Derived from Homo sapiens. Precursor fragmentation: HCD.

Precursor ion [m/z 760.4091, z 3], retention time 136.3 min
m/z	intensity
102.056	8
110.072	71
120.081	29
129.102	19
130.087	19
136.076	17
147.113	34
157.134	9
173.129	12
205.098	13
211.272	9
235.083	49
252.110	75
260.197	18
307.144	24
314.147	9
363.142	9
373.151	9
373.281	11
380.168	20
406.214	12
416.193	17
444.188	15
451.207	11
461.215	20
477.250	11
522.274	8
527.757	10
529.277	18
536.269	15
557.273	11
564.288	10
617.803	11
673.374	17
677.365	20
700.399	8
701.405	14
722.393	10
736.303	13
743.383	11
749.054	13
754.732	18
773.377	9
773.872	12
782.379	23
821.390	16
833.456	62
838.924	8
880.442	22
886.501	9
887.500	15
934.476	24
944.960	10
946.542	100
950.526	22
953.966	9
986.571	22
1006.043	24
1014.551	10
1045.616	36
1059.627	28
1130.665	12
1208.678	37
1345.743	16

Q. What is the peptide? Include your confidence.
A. NHQALEQLHYVTELTELIK
Confidence in the match: confident, 99%

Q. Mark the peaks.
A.
102.056,Imm-E
110.072,Imm-H
129.102,y1-H2O
130.087,y1-NH3
136.076,Imm-Y
147.113,y1
235.083,b2-NH3
252.110,b2
260.197,y2
363.142,b3-NH3
373.281,y3
380.168,b3
451.207,b4
527.757,b9-NH3(2+)
536.269,b9(2+)
564.288,b5
617.803,b10(2+)
673.374,y11(2+)
722.393,y18(3+)
754.732,p-NH3(3+)
773.377,b13-H2O(2+)
773.872,b13-NH3(2+)
782.379,b13(2+)
821.390,b7
838.924,b14(2+)
880.442,b15-H2O(2+)
934.476,b8
944.960,b16-H2O(2+)
946.542,y8
950.526,y16(2+)
953.966,b16(2+)
1006.043,y17-NH3(2+)
1014.551,y17(2+)
1045.616,y9
1208.678,y10
1345.743,y11